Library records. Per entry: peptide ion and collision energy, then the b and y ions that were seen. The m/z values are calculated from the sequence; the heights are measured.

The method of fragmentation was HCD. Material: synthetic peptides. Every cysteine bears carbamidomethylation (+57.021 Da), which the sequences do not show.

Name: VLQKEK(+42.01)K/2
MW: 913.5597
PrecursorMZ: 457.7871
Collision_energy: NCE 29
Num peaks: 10
147.113 100 y1
213.160 35 b2
317.218 62 y2
341.218 10 b3
351.711 12 y5(2+)
408.253 72 y6(2+)
446.261 12 y3
574.356 51 y4
702.414 77 y5
815.499 28 y6

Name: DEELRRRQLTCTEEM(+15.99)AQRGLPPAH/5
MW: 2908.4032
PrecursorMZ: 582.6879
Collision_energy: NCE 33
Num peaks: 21
156.077 100 y1
211.113 2 y4(2+)
227.114 3 y2
245.077 2 b2
324.167 4 y3
421.219 14 y4
433.237 1 b10(3+)
473.764 3 y9(2+)
478.257 1 b7(2+)
486.581 2 b11(3+)
520.263 3 b12(3+)
547.282 4 y10(2+)
563.278 12 b13(3+)
591.325 2 y6
606.292 8 b14(3+)
611.803 5 y11(2+)
649.352 2 b10(2+)
655.304 3 b15(3+)
792.710 6 b19(3+)
830.404 16 b20(3+)
844.413 2 b13(2+)

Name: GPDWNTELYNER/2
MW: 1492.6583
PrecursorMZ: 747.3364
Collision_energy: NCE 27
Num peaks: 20
155.081 22 b2
175.119 13 y1
270.108 75 b3
304.162 9 y2
418.204 34 y3
456.188 29 b4
570.231 16 b5
581.268 54 y4
612.786 6 y9(2+)
671.278 7 b6
694.352 51 y5
718.826 15 y11(2+)
800.321 4 b7
823.394 57 y6
913.405 4 b8
924.442 82 y7
1038.485 100 y8
1076.468 3 b9
1224.564 29 y9
1339.591 24 y10

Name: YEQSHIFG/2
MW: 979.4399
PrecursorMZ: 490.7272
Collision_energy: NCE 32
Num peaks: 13
223.108 95 y2
293.113 81 b2
323.135 31 b5(2+)
336.192 6 y3
379.677 9 b6(2+)
421.172 7 b3
473.251 44 y4
508.204 8 b4
560.283 31 y5
645.263 100 b5
688.341 52 y6
758.347 39 b6
817.384 56 y7